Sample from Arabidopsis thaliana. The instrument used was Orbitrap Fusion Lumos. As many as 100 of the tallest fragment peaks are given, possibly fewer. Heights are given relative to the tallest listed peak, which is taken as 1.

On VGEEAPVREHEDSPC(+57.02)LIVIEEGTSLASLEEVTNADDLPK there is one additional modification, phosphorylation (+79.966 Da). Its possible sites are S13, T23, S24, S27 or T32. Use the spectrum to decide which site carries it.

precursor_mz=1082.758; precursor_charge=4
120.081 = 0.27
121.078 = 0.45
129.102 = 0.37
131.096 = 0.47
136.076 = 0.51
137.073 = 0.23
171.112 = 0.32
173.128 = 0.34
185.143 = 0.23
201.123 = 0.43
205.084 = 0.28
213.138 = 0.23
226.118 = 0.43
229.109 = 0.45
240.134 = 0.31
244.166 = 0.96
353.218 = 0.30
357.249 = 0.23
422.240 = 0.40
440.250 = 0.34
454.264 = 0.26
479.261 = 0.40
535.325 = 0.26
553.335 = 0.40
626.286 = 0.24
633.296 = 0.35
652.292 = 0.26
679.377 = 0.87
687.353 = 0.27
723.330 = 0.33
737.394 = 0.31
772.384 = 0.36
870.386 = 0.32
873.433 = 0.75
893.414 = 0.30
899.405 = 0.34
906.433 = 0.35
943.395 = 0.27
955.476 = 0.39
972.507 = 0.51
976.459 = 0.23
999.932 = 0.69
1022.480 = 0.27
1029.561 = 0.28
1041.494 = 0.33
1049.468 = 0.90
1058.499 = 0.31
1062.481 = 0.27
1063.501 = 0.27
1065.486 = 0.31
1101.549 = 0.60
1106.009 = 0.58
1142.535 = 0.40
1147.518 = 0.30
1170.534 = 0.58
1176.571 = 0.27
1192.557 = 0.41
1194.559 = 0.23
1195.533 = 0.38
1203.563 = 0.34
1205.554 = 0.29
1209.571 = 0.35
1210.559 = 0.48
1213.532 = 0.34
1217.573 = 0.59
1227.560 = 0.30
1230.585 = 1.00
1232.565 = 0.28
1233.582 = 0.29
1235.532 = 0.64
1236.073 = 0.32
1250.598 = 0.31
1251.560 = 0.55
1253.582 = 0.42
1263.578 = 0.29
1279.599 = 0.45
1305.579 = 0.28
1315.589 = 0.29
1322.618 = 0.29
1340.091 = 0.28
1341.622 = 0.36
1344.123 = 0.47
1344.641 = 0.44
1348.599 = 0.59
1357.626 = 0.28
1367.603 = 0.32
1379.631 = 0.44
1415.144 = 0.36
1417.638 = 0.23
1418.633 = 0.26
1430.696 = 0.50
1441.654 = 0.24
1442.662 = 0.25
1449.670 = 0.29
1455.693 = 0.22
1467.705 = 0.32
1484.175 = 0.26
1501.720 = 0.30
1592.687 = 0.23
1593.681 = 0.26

The site of modification is S13; the peptide is VGEEAPVREHEDS(+79.97)PC(+57.02)LIVIEEGTSLASLEEVTNADDLPK. Looking at b17^2 at 999.932, b18^2 at 1049.468 and b19^2 at 1106.009, the match is with S13, not with T23. It is S13, and not S24, that fits b17^2 at 999.932, b18^2 at 1049.468 and b19^2 at 1106.009. Modification at S13 explains b17^2 at 999.932, b18^2 at 1049.468 and b19^2 at 1106.009; modification at S27 does not.

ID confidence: confident, 99%
Assignments: 129.10 a2; 244.17 y2; 357.25 y3; 454.26 y4-H2O; 772.38 y7; 873.43 y8; 943.40 b16^2; 955.48 y9-NH3; 972.51 y9; 999.93 b17^2; 1049.47 b18^2; 1101.55 y10; 1106.01 b19^2; 1170.53 b20^2; 1230.59 y11; 1233.58 b11; 1263.58 b22^2; 1305.58 b23-NH3^2; 1348.60 b12; 1357.63 b24^2; 1417.64 b13-H3PO4; 1418.63 b13-H3PO4 13C; 1430.70 y13; 1449.67 b26^2; 1484.18 b27-H2O^2; 1501.72 y14